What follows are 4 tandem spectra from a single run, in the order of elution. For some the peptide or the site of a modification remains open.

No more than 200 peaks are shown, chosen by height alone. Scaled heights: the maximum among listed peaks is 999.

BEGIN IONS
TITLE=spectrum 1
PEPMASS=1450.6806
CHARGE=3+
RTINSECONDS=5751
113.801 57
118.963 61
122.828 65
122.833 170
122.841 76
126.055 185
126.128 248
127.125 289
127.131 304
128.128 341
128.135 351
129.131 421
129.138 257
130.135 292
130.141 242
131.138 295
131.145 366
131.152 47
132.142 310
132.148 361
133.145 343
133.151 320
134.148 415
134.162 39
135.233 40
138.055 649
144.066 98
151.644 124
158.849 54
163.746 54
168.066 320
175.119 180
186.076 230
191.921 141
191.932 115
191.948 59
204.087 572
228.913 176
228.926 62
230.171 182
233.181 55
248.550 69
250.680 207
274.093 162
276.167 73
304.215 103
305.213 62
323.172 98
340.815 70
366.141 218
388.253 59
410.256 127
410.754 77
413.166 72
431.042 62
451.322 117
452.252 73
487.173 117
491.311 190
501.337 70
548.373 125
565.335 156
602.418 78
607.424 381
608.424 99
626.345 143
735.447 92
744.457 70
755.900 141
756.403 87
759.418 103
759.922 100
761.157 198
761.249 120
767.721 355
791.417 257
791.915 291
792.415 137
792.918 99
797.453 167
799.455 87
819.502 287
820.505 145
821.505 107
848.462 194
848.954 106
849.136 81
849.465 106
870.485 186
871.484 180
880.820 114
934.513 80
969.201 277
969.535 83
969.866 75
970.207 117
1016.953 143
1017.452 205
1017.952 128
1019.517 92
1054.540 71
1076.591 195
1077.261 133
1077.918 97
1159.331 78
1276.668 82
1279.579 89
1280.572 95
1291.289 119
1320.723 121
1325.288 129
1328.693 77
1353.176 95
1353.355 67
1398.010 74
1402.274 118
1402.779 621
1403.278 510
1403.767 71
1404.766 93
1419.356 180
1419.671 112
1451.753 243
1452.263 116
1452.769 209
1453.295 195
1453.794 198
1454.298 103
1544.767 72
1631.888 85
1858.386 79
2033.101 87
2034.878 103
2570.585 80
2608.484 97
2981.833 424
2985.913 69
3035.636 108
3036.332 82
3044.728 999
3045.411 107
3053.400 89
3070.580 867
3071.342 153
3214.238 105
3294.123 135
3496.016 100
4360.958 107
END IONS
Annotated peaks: reporter (126.13), reporter (127.13), reporter (127.13), reporter (128.13), reporter (128.14), reporter (129.13), reporter (129.14), reporter (130.14), reporter (130.14), reporter (131.14), reporter (131.15), reporter (131.15), reporter (132.14), reporter (132.15), reporter (133.15), reporter (133.15), reporter (134.15), y1 (175.12), y2^2+ (304.22), whole tag (305.21), y4^2+ (410.26), y4^2+ M+1 (410.75), b1 (452.25), b2-CH4SO (501.34), b2 (565.34), y2 (607.42), y2 M+1 (608.42), b9^2+ (626.35), b4-CH4SO (735.45), b11^2+ (755.90), b11^2+ M+1 (756.40), b12^2+ (791.42), b12^2+ M+1 (791.92), b12^2+ M+2 (792.42), b12^2+ M+3 (792.92), b4 (799.46), y4 (819.50), y4 M+1 (820.51), y4 M+2 (821.51), b5 (870.49), b5 M+1 (871.48), y15-H3PO4^2+ (1016.95), y15-H3PO4^2+ M+1 (1017.45), y15-H3PO4^2+ M+2 (1017.95), y20-H3PO4^2+ (1279.58), y9-NH3 (1419.67)
Candidate: (tmtpro)-M(ox)LPHAPGVQMQAIPEDAIPEES(ph)GDEDEEDPDK(tmtpro)R (fairly high)
Modifications: a TMTpro tag on the N-terminus, oxidation on M1, phosphorylation on S22 and a TMTpro tag on K32; Taxon: Mus musculus

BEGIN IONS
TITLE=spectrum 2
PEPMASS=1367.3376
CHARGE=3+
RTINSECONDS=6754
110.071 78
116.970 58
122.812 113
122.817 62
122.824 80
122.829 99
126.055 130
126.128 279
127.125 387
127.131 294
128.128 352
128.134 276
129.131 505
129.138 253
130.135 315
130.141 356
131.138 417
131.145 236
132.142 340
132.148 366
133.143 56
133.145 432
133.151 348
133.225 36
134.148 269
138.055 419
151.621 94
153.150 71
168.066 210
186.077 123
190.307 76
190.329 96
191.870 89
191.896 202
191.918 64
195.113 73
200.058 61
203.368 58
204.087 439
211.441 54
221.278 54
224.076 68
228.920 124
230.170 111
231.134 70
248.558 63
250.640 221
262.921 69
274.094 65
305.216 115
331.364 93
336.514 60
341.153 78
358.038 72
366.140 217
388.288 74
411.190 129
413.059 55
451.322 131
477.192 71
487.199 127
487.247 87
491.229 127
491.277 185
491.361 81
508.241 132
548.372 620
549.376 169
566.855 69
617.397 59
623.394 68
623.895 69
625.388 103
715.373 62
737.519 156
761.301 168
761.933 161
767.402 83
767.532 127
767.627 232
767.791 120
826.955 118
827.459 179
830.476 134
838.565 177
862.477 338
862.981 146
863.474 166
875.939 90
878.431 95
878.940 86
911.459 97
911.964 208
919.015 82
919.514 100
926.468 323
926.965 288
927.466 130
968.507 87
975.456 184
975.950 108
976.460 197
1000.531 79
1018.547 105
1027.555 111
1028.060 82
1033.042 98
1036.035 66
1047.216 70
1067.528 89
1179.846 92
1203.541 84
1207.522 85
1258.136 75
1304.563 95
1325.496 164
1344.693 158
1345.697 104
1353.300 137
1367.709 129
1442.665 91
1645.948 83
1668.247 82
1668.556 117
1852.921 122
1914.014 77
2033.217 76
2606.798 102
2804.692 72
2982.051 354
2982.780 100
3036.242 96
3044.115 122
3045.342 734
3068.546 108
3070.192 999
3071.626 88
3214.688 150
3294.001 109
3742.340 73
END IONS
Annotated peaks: reporter (126.13), reporter (127.13), reporter (127.13), reporter (128.13), reporter (128.13), reporter (129.13), reporter (129.14), reporter (130.14), reporter (130.14), reporter (131.14), reporter (131.15), reporter (132.14), reporter (132.15), reporter (133.14), reporter (133.15), reporter (133.15), reporter (134.15), whole tag (305.22), y1 (451.32), y2 (548.37), y2 M+1 (549.38), b5-H3PO4^2+ (566.86), y3-H3PO4 (617.40), b6-H3PO4^2+ (623.39), b6-H3PO4^2+ M+1 (623.90), y3 (715.37), b1 (737.52), b9-H3PO4^2+ (826.96), b9-H3PO4^2+ M+1 (827.46), b2 (838.57), b10-H3PO4^2+ (862.48), b10-H3PO4^2+ M+1 (862.98), b10-H3PO4^2+ M+2 (863.47), b9^2+ (875.94), b10^2+ (911.46), b10^2+ M+1 (911.96), b11-H3PO4^2+ (919.02), b11-H3PO4^2+ M+1 (919.51), y15-H3PO4^2+ (926.47), y15-H3PO4^2+ M+1 (926.97), y15-H3PO4^2+ M+2 (927.47), y15^2+ (975.46), y15^2+ M+1 (975.95), y15^2+ M+2 (976.46), b13-NH3^2+ (1067.53), y7 (1203.54), y10-H3PO4 (1344.69), y10-H3PO4 M+1 (1345.70), y10 (1442.67)
Candidate: (tmtpro)-K(tmtpro)TPQS(ph)LEMM(ox)AIESPPPSEPAAAEC(cam)QS(ph)PK(tmtpro) (low); (tmtpro)-K(tmtpro)TPQS(ph)LEM(ox)MAIESPPPSEPAAAEC(cam)QS(ph)PK(tmtpro) (low)
The site of the modification is ambiguous.
Taxon: Mus musculus

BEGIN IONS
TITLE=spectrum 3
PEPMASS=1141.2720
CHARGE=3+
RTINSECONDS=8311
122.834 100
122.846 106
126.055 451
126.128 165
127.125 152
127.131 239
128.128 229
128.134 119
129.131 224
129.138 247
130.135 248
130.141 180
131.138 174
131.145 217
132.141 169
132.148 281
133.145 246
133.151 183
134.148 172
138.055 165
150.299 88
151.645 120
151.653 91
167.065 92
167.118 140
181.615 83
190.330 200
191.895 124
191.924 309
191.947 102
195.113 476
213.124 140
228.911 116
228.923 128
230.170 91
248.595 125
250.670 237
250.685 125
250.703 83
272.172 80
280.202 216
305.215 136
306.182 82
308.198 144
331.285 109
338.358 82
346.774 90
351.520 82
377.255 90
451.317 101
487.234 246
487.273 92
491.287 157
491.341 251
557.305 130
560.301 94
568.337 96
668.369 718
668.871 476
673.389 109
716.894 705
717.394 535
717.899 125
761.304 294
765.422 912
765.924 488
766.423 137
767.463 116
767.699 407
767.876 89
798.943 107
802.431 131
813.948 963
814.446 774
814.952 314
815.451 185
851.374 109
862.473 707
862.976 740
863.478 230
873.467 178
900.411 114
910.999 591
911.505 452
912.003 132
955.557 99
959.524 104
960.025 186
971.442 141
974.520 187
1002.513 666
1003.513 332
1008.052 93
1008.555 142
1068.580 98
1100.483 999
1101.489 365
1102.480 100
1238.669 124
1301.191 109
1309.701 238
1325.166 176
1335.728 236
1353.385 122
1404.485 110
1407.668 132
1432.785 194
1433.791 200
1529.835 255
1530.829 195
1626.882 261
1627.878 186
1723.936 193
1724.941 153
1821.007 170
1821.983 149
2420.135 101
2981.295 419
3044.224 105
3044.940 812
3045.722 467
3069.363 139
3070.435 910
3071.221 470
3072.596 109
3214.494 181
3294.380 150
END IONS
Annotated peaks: reporter (126.13), reporter (127.13), reporter (127.13), reporter (128.13), reporter (128.13), reporter (129.13), reporter (129.14), reporter (130.14), reporter (130.14), reporter (131.14), reporter (131.15), reporter (132.14), reporter (132.15), reporter (133.15), reporter (133.15), reporter (134.15), PP-CO internal (167.12), PP internal (195.11), y2 (272.17), whole tag (305.22), PPL internal (308.20), y5 (557.31), b3-H3PO4 (560.30), y13^2+ (668.37), y13^2+ M+1 (668.87), b4-H3PO4 (673.39), y14^2+ (716.89), y14^2+ M+1 (717.39), y14^2+ M+2 (717.90), y15^2+ (765.42), y15^2+ M+1 (765.92), y15^2+ M+2 (766.42), b5-H3PO4 (802.43), y16^2+ (813.95), y16^2+ M+1 (814.45), y16^2+ M+2 (814.95), y16^2+ M+3 (815.45), y17^2+ (862.47), y17^2+ M+1 (862.98), y17^2+ M+2 (863.48), b6-H3PO4 (873.47), b5 (900.41), y18^2+ (911.00), y18^2+ M+1 (911.51), y18^2+ M+2 (912.00), y9 (955.56), y19^2+ (959.52), y19^2+ M+1 (960.03), b6 (971.44), b7-H3PO4 (1002.51), b7-H3PO4 M+1 (1003.51), y20^2+ (1008.05), y20^2+ M+1 (1008.56), b7 (1100.48), b7 M+1 (1101.49), y12 (1238.67), b10-H3PO4 (1309.70), y13 (1335.73), b10 (1407.67), y14 (1432.79), y14 M+1 (1433.79), y15 (1529.84), y15 M+1 (1530.83), y16 (1626.88), y16 M+1 (1627.88), y17 (1723.94), y17 M+1 (1724.94), y18 (1821.01)
Candidate: (tmtpro)-ADS(ph)LEAEPPLPPPPPPPPPGESVLVPTSPR (fairly high)
Modifications: a TMTpro tag on the N-terminus and phosphorylation on S3; Taxon: Mus musculus

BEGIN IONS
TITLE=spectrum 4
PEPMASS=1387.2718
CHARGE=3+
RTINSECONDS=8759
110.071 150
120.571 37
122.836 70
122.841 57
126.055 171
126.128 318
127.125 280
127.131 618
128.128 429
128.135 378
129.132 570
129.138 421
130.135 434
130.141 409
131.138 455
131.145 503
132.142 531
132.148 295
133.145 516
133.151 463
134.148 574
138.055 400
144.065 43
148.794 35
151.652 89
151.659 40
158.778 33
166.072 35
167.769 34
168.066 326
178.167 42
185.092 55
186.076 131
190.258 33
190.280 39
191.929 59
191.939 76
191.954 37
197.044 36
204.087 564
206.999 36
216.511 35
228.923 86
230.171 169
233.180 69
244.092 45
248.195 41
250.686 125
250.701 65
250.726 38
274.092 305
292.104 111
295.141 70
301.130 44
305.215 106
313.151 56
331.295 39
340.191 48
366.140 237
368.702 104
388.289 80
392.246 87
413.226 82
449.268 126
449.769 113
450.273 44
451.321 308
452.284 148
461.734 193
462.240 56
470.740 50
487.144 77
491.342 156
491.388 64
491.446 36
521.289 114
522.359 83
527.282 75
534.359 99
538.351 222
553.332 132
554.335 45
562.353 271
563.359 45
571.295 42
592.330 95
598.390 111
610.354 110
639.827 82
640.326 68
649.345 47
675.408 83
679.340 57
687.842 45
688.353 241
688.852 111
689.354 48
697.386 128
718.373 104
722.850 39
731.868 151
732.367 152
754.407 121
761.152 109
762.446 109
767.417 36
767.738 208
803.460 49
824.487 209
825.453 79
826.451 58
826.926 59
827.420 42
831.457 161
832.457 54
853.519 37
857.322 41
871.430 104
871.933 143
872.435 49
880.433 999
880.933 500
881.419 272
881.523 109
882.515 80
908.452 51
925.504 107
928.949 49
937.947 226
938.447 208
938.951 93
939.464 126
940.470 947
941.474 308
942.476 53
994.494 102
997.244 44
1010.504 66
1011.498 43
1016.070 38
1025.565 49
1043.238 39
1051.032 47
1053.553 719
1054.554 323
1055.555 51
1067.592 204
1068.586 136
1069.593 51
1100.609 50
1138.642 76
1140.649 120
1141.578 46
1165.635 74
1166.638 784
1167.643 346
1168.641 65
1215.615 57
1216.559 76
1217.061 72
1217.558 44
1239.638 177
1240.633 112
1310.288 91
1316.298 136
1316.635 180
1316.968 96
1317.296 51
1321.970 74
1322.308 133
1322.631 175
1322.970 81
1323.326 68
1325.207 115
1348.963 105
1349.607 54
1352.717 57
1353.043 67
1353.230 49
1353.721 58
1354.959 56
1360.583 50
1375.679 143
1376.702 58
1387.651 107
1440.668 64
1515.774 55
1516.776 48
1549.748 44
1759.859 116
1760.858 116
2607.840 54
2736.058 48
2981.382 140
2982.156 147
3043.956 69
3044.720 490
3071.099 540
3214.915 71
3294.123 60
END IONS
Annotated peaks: H immonium (110.07), reporter (126.13), reporter (127.13), reporter (127.13), reporter (128.13), reporter (128.14), reporter (129.13), reporter (129.14), reporter (130.14), reporter (130.14), reporter (131.14), reporter (131.15), reporter (132.14), reporter (132.15), reporter (133.15), reporter (133.15), reporter (134.15), whole tag (305.22), b1 (392.25), y1 (451.32), b2 (521.29), b3 (592.33), y2 (598.39), b4 (649.35), b5-H3PO4 (718.37), y4 (824.49), y11^2+ (826.93), y11^2+ M+1 (827.42), b6-H3PO4 (831.46), b6-H3PO4 M+1 (832.46), y5 (881.52), y12^2+ (908.45), y6 (1067.59), y6 M+1 (1068.59), y6 M+2 (1069.59), y8 (1239.64), y8 M+1 (1240.63), y9 (1352.72), y9 M+1 (1353.72), y10 (1515.77), y10 M+1 (1516.78)
Candidate: (tmtpro)-SEAGS(ph)IS(ph)SLDSATTQSDQDYHYLGDWGPEFK(tmtpro) (very low); (tmtpro)-SEAGS(ph)ISS(ph)LDSATTQSDQDYHYLGDWGPEFK(tmtpro) (very low); (tmtpro)-SEAGS(ph)ISSLDS(ph)ATTQSDQDYHYLGDWGPEFK(tmtpro) (very low); (tmtpro)-SEAGSIS(ph)S(ph)LDSATTQSDQDYHYLGDWGPEFK(tmtpro) (very low)
The site of the modification is ambiguous.

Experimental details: This sample is of Mus musculus origin. The sample: material: whole brain; time: postnatal day 21; extract: phosphopeptide immunoaffinity enrichment. Protease: trypsin. The spectra come from Orbitrap Fusion, and fragmentation was by HCD.